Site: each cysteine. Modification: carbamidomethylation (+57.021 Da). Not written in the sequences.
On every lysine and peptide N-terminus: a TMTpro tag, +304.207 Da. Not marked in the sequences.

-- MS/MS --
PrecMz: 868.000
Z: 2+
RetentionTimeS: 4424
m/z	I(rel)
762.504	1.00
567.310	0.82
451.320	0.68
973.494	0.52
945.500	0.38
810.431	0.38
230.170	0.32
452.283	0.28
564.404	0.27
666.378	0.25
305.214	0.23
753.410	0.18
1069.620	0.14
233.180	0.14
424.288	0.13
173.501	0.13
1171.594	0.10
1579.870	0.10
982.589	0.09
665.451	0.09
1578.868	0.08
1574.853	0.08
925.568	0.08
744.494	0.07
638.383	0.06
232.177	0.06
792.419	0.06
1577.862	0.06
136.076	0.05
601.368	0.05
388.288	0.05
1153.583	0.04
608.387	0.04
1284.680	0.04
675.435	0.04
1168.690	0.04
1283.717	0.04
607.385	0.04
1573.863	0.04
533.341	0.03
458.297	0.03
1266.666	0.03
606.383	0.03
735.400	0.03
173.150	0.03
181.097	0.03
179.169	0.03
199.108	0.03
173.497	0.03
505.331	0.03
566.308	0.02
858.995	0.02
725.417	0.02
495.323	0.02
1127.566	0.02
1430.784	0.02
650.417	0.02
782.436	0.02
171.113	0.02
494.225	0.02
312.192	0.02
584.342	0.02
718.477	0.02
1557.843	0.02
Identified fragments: 451.320: y1 | 564.404: y2 | 665.451: y3 | 762.504: y4 | 925.568: y5 | 982.589: y6 | 1069.620: y7 | 1168.690: y8 | 1283.717: y9 | 452.283: b1 | 567.310: b2 | 666.378: b3 | 753.410: b4 | 810.431: b5 | 973.494: b6 | 1171.594: b8 | 1284.680: b9 | 744.494: y4-H2O | 735.400: b4-H2O | 792.419: b5-H2O | 1153.583: b8-H2O | 1266.666: b9-H2O | 424.288: a1 | 638.383: a3 | 725.417: a4 | 782.436: a5 | 945.500: a6 | 858.995: p-H2O++ | 171.113: internal-PT-CO | 181.097: internal-PT-H2O | 199.108: internal-PT | 312.192: internal-PTI | 136.076: Y immonium | 305.214: whole tag
Ranking:
1) FDVSGYPTIK	weak
2) FDVSGYPTLK	weak
The I/L forms fit the peaks equally well.
Measured neutral mass: 1733.985 Da

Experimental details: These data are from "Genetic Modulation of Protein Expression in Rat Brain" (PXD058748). Derived from Rattus norvegicus. The sample: material: whole brain. Proteins were subjected to digestion with trypsin. Spectra were recorded on Orbitrap Fusion using HCD fragmentation.